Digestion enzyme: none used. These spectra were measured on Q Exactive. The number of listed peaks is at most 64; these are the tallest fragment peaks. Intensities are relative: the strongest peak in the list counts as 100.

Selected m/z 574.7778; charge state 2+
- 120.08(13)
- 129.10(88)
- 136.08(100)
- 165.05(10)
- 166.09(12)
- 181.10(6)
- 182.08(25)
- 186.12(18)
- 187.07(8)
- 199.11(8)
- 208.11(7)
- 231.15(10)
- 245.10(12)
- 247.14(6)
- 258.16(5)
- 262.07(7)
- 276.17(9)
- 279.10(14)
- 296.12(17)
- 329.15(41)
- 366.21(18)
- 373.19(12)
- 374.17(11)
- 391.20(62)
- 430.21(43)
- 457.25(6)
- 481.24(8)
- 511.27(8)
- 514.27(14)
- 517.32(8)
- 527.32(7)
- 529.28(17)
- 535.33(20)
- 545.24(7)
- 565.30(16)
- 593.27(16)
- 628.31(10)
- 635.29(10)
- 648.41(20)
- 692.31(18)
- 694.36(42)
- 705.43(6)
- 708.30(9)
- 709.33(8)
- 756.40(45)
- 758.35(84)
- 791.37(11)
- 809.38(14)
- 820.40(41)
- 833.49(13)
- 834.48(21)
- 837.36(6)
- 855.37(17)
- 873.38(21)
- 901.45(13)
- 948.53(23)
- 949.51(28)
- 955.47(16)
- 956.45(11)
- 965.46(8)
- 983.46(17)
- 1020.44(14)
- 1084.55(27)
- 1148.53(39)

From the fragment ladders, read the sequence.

The precursor is at m/z 574.7778, its charge is 2+, and its neutral mass is 1147.541 Da.

Reading the y ions from the C-terminus, with water plus a proton (19.018) as the start:
y1 166.09: +147.07 = F
y2 329.15: +163.06 = Y
y3 457.25: +128.10 = K
y4 514.27: +57.02 = G
y6 758.35: +244.08 = tentatively D + E, or M(+15.99) + P, order unknown
y7 873.38: +115.03 = D
y8 1020.44: +147.06 = F
From the last y ion to the intact peptide (MH+): 128.11 = K

The b ladder begins at 1.007 (a proton) and is read from the N-terminus:
b2 276.17: +275.16 = tentatively F + K, order unknown
b3 391.20: +115.03 = D
b5 635.29: +244.09 = tentatively M(+15.99) + P, order unknown
b6 692.31: +57.02 = G
b7 820.40: +128.09 = K
b8 983.46: +163.06 = Y
What is left from the last b ion to MH+ less water: 147.08 = F

These steps get as far as KFD(244.09 Da)GKYF, leaving the gaps open.

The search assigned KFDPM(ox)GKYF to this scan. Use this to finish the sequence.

244.09 Da is PM(ox), whose residues add up to 244.088.
Its calculated mass is 1147.537 Da, and the precursor gives 1147.541.

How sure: near certain, 99%
Peak assignments: {"166.09": "y1+", "329.15": "y2+", "457.25": "y3+", "514.27": "y4+", "758.35": "y6+", "873.38": "y7+", "1020.44": "y8+", "276.17": "b2+", "391.20": "b3+", "635.29": "b5+", "692.31": "b6+", "820.40": "b7+", "983.46": "b8+", "694.36": "y6-CH4SO+", "809.38": "y7-CH4SO+", "855.37": "y7-H2O+", "956.45": "y8-CH4SO+", "258.16": "b2-H2O+", "373.19": "b3-H2O+", "374.17": "b3-NH3+", "628.31": "b6-CH4SO+", "756.40": "b7-CH4SO+", "965.46": "b8-H2O+", "955.47": "a8+", "186.12": "int(GK)", "245.10": "int(PM(ox))", "430.21": "int(PM(ox)GK)", "593.27": "int(PM(ox)GKY)", "120.08": "F immonium", "136.08": "Y immonium"}